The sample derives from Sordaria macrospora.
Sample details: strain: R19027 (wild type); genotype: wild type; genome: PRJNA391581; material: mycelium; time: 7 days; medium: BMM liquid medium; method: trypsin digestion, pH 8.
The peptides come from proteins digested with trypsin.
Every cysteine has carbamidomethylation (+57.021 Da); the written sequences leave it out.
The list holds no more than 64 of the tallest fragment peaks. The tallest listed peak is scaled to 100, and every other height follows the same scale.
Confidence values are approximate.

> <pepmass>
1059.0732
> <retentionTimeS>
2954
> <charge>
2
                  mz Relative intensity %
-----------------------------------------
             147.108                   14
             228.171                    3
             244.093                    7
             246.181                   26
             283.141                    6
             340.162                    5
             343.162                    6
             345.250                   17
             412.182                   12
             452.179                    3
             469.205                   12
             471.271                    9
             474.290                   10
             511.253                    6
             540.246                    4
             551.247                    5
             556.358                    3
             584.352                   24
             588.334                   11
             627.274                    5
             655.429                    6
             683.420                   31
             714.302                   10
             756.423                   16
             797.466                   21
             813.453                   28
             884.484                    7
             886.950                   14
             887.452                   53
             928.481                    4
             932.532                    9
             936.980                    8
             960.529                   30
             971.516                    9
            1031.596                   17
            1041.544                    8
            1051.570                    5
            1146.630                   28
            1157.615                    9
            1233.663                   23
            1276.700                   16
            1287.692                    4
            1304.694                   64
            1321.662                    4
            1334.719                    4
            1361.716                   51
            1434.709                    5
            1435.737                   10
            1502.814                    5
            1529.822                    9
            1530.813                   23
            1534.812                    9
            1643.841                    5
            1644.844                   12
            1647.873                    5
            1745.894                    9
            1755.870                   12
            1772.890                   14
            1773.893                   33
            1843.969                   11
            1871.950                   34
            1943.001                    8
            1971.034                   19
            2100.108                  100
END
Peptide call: RGASVIVNYVSSAGPANEVVK
Assignment confidence: 0.99
Mass error: +2.0 ppm
Matched intensity: 63%
Cleavages seen: 14 of 20
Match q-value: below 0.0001
Species: Sordaria macrospora
Neutral mass: 2116.132 Da
Residues the ladder does not order: R1-V5, V10-S11, P15-A16
Assigned peaks:
228.171 y2-H2O
244.093 int NE
246.181 y2
283.141 int PAN
340.162 int GPAN
343.162 int NEV
345.250 y3
412.182 int PANE
471.271 b5
474.290 y4
511.253 int PANEV
556.358 a6
584.352 b6
588.334 y5
655.429 a7
683.420 b7
756.423 y7
797.466 b8
813.453 y8
884.484 y9
886.950 b18^2
932.532 a9
960.529 b9
971.516 y10
1146.630 b11
1157.615 y12
1233.663 b12
1276.700 a13
1304.694 b13
1361.716 b14
1434.709 y14
1529.822 b16
1643.841 b17
1755.870 b18-NH3
1772.890 b18
1843.969 a19
1871.950 b19
1943.001 y20-H2O
1971.034 b20